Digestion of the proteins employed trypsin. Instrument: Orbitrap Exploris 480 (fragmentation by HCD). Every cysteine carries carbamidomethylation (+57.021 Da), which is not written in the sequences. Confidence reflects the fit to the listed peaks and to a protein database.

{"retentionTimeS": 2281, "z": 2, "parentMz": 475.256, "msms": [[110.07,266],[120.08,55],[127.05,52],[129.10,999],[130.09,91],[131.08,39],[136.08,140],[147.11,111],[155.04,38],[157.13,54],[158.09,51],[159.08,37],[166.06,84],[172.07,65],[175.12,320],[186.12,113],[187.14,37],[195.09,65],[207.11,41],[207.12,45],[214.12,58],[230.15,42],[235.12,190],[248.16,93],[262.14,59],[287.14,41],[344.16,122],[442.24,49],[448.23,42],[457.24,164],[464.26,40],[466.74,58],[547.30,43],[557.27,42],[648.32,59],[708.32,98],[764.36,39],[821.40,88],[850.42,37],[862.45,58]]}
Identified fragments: 147.11 is y1 +K | 248.16 is y2 +T | 708.32 is y6 | 821.40 is y7 +I | 129.10 is y1-H2O | 130.09 is y1-NH3 | 230.15 is y2-H2O | 466.74 is prec-NH3^2
Top candidate: KIDDVMTK
Assignment confidence: highly likely, 90%
Chemical formula: C40H72N10O14S
Calculated mass: 948.4950 Da
Backbone bonds with an ion: 4 of 7
Order taken from the database: D3-M6